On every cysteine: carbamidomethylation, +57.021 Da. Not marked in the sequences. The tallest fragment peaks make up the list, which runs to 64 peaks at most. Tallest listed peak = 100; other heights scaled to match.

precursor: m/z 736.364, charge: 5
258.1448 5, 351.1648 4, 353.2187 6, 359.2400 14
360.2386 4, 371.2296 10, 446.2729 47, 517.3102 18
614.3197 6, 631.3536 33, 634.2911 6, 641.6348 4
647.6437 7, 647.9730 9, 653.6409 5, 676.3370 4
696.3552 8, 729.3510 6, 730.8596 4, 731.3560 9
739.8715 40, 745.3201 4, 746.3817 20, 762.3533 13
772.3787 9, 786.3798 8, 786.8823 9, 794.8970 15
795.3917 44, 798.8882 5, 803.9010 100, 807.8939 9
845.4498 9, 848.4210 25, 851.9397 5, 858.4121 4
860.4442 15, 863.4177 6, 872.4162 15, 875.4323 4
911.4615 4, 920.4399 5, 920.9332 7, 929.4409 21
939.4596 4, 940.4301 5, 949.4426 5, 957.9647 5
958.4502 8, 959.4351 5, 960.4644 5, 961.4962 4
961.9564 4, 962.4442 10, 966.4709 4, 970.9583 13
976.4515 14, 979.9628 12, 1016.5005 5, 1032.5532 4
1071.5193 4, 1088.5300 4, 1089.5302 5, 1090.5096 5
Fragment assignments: y3 +LAR = 359.2400, y4 +S = 446.2729, y5 +A = 517.3102, y6 +N = 631.3536, y7 +D = 746.3817, y8 +V = 845.4498, y10 +QD = 1088.5300, y12^2 +FR = 696.3552, y13^2 +S = 739.8715, y14^2 +Q = 803.9010, y15^2 +L = 860.4442, b2 +EK = 258.1448, b3 +L = 371.2296, b12^2 = 772.3787, b13^2 +A = 807.8939, b14^2 +E = 872.4162, b15^2 +N = 929.4409, b16^2 +T = 979.9628, b16^3 = 653.6409, y7-NH3 = 729.3510, y13-NH3^2 = 731.3560, y14-H2O^2 = 794.8970, y14-NH3^2 = 795.3917, b3-H2O = 353.2187, b13-H2O^2 = 798.8882, b14-H2O^2 = 863.4177, b15-H2O^2 = 920.4399, b16-H2O^2 = 970.9583, b15-H2O^2 13C = 920.9332, y10 13C = 1089.5302
Suggested sequence: EKLQEEMLQREEAENTLQSFRQDVDNASLAR
Match probability: 99%
Modified residues: none; Calculated monoisotopic mass: 3676.7751 Da; Share of listed intensity explained: 71%; Backbone bonds with an ion: 17 of 30; Protein's organism: Homo sapiens; Measured neutral mass: 3676.784 Da; Order not shown by the fragments: E1-K2, Q4-E12, F20-R21, Q22-D23, L29-R31

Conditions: The origin of the sample is Homo sapiens. The sample: material: colon mucosa biopsy (sigmoid); clinical group: ulcerative colitis (non-inflamed tissue); method: nanoLC C18, Q Exactive Plus, positive DDA, label-free. Peptides were produced with trypsin as the protease. For these spectra the fragmentation method was HCD.